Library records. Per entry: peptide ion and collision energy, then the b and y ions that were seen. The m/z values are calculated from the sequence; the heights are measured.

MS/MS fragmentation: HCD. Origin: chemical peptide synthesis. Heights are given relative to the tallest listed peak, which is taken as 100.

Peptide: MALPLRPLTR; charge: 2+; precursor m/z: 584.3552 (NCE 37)
203.085 / 100 b2,
175.119 / 92 y1,
486.303 / 44 y4,
426.774 / 32 y7(2+),
682.407 / 16 b6,
965.625 / 16 y8,
852.541 / 14 y7,
483.316 / 14 y8(2+),
316.169 / 13 b3,
993.591 / 12 b9,
518.835 / 7 y9(2+)

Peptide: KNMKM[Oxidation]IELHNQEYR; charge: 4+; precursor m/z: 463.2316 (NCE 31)
338.182 / 100 y2,
709.326 / 93 y5,
423.696 / 87 y6(2+),
467.225 / 84 y3,
601.302 / 72 y9(2+),
574.608 / 72 y13(3+),
480.238 / 71 y7(2+),
595.283 / 63 y4,
544.760 / 55 y8(2+),
175.119 / 49 y1,
502.281 / 39 b4,
674.819 / 36 y10(2+),
846.385 / 25 y6,
571.296 / 24 b9(2+),
374.186 / 23 b3,
738.867 / 22 y11(2+),
536.594 / 21 y12(3+),
492.914 / 21 y11(3+),
559.269 / 18 b13(3+),
355.167 / 17 y5(2+),
450.215 / 16 y10(3+),
419.214 / 15 b10(3+),
381.200 / 14 b9(3+),
446.225 / 14 b7(2+),
959.469 / 12 y7,
649.316 / 10 b5,
502.767 / 6 b8(2+),
401.204 / 6 y9(3+),
325.162 / 5 b5(2+),
298.145 / 5 y4(2+),
504.915 / 5 b12(3+),
1201.596 / 4 y9

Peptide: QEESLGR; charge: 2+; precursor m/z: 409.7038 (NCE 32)
232.140 / 100 y2,
561.299 / 98 y5,
432.257 / 89 y4,
175.119 / 56 y1,
345.224 / 39 y3,
690.342 / 16 y6

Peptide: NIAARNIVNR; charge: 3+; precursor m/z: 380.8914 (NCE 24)
457.270 / 100 y8(2+),
421.751 / 13 y7(2+),
513.812 / 6 y9(2+),
388.230 / 5 y3,
228.134 / 3 b2,
289.162 / 3 y2,
370.208 / 1 b4,
175.119 / 1 y1,
386.233 / 1 y6(2+),
615.357 / 1 y5,
526.310 / 1 b5,
501.314 / 1 y4,
299.171 / 1 b3,
640.353 / 1 b6,
377.222 / 1 b7(2+),
194.619 / 1 y3(2+),
251.161 / 1 y4(2+)

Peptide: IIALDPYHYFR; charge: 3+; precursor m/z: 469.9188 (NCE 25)
591.291 / 100 y9(2+),
441.716 / 42 y6(2+),
499.230 / 23 y7(2+),
647.833 / 21 y10(2+),
882.426 / 19 y6,
555.772 / 12 y8(2+),
227.175 / 12 b2,
997.453 / 8 y7,
622.310 / 7 y4,
485.251 / 4 y3,
785.373 / 3 y5,
298.213 / 2 b3,
311.658 / 2 y4(2+),
393.190 / 2 y5(2+),
1110.537 / 1 y8,
322.187 / 1 y2,
175.119 / 1 y1